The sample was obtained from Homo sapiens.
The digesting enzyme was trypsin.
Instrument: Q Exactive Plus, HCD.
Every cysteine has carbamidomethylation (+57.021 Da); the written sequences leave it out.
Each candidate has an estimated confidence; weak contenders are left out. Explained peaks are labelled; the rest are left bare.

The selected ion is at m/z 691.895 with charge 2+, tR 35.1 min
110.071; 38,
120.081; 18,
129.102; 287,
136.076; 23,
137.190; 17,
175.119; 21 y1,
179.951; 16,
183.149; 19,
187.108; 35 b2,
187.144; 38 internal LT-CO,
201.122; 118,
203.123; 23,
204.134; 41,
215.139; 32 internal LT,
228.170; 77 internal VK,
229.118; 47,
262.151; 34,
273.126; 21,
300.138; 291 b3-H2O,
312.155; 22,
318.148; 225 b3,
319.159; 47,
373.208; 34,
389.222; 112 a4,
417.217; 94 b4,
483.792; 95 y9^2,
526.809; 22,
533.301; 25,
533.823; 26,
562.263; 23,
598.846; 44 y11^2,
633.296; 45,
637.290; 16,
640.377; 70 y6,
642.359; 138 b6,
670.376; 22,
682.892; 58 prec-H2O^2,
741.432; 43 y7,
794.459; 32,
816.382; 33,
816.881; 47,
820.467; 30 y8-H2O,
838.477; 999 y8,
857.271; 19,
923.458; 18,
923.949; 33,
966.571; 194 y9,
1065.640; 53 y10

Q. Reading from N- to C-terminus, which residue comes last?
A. Residue: arginine (R).

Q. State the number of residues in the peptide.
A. Length: 13 residues.

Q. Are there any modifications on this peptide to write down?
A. No modification to report.

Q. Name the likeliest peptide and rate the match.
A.
- VSMVKPTPGLTPR - 0.99